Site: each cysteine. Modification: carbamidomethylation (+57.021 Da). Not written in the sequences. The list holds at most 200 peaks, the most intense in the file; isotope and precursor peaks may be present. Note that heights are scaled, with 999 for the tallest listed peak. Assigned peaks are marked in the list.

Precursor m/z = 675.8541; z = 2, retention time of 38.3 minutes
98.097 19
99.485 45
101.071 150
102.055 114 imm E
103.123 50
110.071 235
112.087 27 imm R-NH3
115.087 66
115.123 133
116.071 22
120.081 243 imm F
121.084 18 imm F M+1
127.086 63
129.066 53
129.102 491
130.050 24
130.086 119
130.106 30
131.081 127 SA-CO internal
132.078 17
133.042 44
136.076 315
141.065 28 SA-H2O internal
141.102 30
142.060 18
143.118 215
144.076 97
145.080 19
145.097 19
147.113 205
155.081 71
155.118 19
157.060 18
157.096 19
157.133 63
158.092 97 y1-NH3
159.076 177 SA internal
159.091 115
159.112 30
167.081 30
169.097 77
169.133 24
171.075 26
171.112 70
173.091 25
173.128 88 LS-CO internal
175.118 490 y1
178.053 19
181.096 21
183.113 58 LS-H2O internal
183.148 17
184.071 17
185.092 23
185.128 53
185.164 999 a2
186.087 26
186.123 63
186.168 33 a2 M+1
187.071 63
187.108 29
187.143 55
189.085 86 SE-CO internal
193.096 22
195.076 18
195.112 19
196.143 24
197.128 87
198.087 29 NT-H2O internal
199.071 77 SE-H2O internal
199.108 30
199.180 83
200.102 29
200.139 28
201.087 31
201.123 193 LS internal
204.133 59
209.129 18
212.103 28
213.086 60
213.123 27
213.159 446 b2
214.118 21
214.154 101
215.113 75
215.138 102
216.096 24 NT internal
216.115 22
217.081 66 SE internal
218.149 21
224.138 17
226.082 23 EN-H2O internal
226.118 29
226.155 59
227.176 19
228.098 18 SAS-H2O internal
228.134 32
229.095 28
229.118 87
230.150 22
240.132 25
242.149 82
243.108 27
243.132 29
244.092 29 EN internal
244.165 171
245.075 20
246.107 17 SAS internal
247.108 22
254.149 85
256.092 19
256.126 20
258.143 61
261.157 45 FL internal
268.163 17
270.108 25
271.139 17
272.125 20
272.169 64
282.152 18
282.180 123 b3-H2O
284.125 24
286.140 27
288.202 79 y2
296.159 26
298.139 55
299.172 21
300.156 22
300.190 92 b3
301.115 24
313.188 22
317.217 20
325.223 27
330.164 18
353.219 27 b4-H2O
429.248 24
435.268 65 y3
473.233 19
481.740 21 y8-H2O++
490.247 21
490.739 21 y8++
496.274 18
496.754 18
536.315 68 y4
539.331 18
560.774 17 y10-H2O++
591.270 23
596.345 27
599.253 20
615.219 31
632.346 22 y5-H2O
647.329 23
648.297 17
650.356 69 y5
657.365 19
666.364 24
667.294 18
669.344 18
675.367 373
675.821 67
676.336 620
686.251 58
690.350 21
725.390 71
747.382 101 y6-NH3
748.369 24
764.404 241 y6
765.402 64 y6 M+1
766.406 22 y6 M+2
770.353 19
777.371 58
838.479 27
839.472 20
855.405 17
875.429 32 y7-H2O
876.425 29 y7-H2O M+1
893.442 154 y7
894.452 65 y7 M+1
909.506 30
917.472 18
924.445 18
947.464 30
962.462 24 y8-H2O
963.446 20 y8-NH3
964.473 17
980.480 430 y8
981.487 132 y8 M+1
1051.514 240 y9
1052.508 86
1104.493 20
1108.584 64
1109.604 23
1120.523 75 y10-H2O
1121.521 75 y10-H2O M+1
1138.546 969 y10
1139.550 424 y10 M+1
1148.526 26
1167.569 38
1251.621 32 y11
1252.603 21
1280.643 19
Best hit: VLSASENNTFLR 0.99
Molecular formula: C58H95N17O20; Precursor mass error: -0.2 ppm; From protein: MHD domain-containing protein (PHATRDRAFT_43047, B7FQF9); Residues the ladder does not order: none
Probably mixed in: QIAQALEGPVAPR/2 at m/z 675.38, with 242.149 is b2, 272.169 is y2, 313.188 is b3, 539.331 is y5, 596.345 is y6, 725.390 is y7, 838.479 is y8, 909.506 is y9

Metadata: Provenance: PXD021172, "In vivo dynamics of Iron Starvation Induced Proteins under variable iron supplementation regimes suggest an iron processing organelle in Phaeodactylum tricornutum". Sample origin: Phaeodactylum tricornutum. Protease for the digest: trypsin. Which instrument? Q Exactive Plus.